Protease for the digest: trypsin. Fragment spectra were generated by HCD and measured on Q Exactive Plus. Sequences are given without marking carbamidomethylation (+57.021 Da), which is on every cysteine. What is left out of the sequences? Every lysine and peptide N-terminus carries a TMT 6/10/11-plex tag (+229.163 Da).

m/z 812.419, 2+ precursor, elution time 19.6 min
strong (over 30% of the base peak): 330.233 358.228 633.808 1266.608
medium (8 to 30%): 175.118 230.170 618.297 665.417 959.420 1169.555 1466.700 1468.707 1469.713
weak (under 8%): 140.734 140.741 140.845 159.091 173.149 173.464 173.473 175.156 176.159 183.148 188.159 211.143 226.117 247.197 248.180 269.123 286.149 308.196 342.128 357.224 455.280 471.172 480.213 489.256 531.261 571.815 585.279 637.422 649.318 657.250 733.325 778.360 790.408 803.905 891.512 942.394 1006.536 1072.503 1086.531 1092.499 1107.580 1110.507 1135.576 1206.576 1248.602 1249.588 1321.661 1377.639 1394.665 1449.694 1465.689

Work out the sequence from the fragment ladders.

The precursor ion at m/z 812.419 carries charge 2+, so its neutral mass is 1622.823 Da.

y ions in order from the C-terminus, measured from water plus a proton (19.018):
y1 175.118: +156.100 = R
y3 489.256: +314.138 = possibly Q + W (order not shown)
y4 618.297: +129.041 = E
y5 733.325: +115.028 = D
y7 959.420: +226.095 = possibly E + P (order not shown)
y8 1072.503: +113.083 = L/I
y9 1169.555: +97.052 = P
y10 1266.608: +97.053 = P
Last y ion to MH+: 357.22 = Q with the terminal +229.16

b ions read from the N-terminal end; the starting point is a proton (1.007):
b1 358.228: +357.221 = Q with the terminal +229.16
b2 455.280: +97.052 = P
b4 665.417: +210.137 = possibly L/I + P (order not shown)
b6 891.512: +226.095 = possibly E + P (order not shown)
b7 1006.536: +115.024 = D
b8 1135.576: +129.040 = E
b9 1321.661: +186.085 = W
Whole peptide (MH+, less water) minus the last b ion: 284.16 = possibly Q + R (order not shown)

Between the cleavages of b 1321.661 and y 175.118, by the precursor mass: 128.06 = Q

The steps fix QPPL(226.095 Da)DEWQR, where a mass stands for residues that they leave open. Each L may be isoleucine.

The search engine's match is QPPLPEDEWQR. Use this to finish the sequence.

The gap of 226.095 is PE, calculated 226.095.
Peptide mass: 1622.826 Da (calculated).

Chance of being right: 0.99
Fragment matches: 159.091 = imm W; 175.118 = y1; 183.148 = int PL-CO; 211.143 = int PL; 230.170 = cleaved tag; 286.149 = y2-NH3; 308.196 = int PPL; 330.233 = a1; 342.128 = int PED; 358.228 = b1; 455.280 = b2; 471.172 = int PEDE; 480.213 = y7(2+); 489.256 = y3; 585.279 = y9(2+); 618.297 = y4; 633.808 = y10(2+); 637.422 = a4; 649.318 = int PPLPED; 657.250 = int PEDEW; 665.417 = b4; 733.325 = y5; 803.905 = prec-NH3(2+); 891.512 = b6; 942.394 = y7-NH3; 959.420 = y7; 1006.536 = b7; 1072.503 = y8; 1107.580 = a8; 1135.576 = b8; 1169.555 = y9; 1248.602 = y10-H2O; 1249.588 = y10-NH3; 1266.608 = y10; 1321.661 = b9